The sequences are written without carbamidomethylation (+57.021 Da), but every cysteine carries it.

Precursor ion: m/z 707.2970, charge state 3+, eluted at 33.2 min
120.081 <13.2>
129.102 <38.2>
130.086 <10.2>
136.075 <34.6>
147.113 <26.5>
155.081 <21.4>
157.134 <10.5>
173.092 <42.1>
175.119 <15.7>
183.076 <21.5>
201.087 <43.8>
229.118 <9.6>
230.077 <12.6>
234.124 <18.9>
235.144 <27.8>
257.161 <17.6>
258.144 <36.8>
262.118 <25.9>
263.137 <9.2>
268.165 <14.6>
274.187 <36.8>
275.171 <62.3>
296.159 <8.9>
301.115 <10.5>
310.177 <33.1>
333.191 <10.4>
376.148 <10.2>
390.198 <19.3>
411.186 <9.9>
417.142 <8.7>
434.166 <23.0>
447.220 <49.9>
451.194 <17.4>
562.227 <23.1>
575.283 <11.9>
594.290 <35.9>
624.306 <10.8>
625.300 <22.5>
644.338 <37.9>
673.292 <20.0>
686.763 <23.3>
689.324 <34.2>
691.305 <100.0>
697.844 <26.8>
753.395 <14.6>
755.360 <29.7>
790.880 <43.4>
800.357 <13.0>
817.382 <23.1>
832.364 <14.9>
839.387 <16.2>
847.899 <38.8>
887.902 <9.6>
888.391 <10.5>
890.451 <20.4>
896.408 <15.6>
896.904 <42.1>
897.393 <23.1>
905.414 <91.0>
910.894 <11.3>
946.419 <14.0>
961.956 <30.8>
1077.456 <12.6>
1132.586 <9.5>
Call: YVQEM(ox)QTM(ox)MEQNADDVR 85% / YVQEMQTM(ox)M(ox)EQNADDVR 5% / YVQEM(ox)QTMM(ox)EQNADDVR 5%
Elemental formula: C84H134N24O34S3 | Calculated monoisotopic mass: 2118.8656 Da | Intensity explained: 16% | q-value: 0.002 | Protein match: Apolipoprotein Ea (apoea, A0A8C4E134) | Position in protein: 122-138 | Taxon: Dicentrarchus labrax
Interpreted peaks for the leading candidate: 274.187 is y2, 136.075 is imm(Y), 689.324 is y6, 235.144 is a2, 817.382 is y7, 257.161 is y2-NH3, 175.119 is y1, 946.419 is y8, 800.357 is y7-NH3, 1077.456 is y9, 575.283 is y5, 263.137 is b2

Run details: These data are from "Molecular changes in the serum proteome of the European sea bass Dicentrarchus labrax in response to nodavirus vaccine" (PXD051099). The sample originates from Dicentrarchus labrax. Sample details: material: blood serum. Enzyme: trypsin. Measured on Orbitrap Exploris 480.